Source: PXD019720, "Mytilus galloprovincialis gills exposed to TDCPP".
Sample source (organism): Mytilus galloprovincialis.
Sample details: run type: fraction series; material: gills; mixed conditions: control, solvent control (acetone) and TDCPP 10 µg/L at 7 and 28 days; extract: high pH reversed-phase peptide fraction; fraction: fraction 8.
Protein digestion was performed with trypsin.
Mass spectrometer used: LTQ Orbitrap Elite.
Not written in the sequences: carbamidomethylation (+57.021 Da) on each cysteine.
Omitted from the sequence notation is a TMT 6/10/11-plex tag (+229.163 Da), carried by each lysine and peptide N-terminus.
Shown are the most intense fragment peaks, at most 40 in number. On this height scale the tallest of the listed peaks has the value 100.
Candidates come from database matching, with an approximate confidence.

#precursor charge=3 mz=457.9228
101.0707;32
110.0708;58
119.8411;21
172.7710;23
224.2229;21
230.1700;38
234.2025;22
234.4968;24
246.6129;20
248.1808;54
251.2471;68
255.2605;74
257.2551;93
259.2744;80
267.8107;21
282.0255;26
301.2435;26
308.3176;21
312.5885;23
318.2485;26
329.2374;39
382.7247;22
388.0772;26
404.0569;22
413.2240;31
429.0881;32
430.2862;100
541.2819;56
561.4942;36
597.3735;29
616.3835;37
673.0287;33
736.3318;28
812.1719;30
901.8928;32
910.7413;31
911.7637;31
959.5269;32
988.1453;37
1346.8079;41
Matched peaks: 413.22 [y3], 541.28 [y4], 329.24 [b1], 430.29 [b2], 616.38 [b4], 959.53 [b7], 301.24 [a1], 101.07 [Imm-Q], 110.07 [Imm-H], 230.17 [intact tag]
Proposed sequence: VTVSSQQHTR
Reliability: secure, 99%
Modifications: only the fixed ones
Formula: C54[13C]4H99N18[15N]O19
Theoretical neutral mass: 1370.7469 Da
Precursor mass error: -0.3 ppm
Share of listed intensity explained: 30%
Cleavages seen: 5 of 9
From protein: Deleted in lung and esophageal cancer protein 1 (MGAL_10B017190, A0A8B6CZ47)
Location: 175-184
Protein's organism: Mytilus galloprovincialis
Residues the ladder does not order: V3-S4, S5-Q6, H8-R10